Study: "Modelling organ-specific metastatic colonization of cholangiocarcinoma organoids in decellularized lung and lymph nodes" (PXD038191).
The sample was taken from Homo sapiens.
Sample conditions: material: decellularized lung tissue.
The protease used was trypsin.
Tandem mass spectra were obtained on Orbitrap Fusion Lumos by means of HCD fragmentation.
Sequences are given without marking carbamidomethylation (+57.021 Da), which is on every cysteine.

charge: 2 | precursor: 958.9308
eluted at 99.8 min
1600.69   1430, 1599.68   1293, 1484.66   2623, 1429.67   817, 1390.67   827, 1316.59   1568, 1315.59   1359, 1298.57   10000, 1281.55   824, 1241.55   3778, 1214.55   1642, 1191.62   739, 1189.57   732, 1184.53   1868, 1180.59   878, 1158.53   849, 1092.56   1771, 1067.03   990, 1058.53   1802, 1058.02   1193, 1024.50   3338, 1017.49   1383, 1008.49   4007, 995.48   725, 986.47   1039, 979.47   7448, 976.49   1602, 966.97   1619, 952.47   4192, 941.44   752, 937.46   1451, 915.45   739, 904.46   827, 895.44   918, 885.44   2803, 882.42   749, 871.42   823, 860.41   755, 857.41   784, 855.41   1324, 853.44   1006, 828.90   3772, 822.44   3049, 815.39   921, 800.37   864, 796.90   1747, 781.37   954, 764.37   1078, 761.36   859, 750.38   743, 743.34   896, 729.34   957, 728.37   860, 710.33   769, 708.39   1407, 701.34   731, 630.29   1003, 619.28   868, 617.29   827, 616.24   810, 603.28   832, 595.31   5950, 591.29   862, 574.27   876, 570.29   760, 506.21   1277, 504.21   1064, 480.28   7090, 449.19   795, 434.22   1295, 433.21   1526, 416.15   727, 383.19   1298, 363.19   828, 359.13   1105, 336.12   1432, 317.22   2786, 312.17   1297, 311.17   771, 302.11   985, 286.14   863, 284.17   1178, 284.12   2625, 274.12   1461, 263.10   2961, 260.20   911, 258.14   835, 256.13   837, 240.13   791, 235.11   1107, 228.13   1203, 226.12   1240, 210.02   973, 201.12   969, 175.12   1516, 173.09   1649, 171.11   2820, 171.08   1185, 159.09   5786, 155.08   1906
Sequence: GIFDWGGCSDNIDYGIK 0.99
Modified residues: only the fixed ones | Bonds covered: 14 of 16 | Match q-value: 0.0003 | Protein: Protein Wnt-2 (WNT2, P09544) | Position in protein: 150-166 | Species: Homo sapiens | Neutral mass: 1915.847 Da | Residues the ladder does not order: G1-I2, I16-K17
Explained peaks:
1298.57 y12
480.28 y4
595.31 y5
159.09 immonium W
1241.55 y11
1024.50 y9
822.44 y7
171.11 b2
317.22 y3
1484.66 y13
1184.53 y10
433.21 b4
937.46 y8
336.12 int(DYG)
1600.69 y14 M+1
708.39 y6
1599.68 y14
506.21 int(FDWG)
359.13 int(DWG)
260.20 y2
619.28 b5
591.29 a5
1281.55 y12-NH3
416.15 int(DWGG)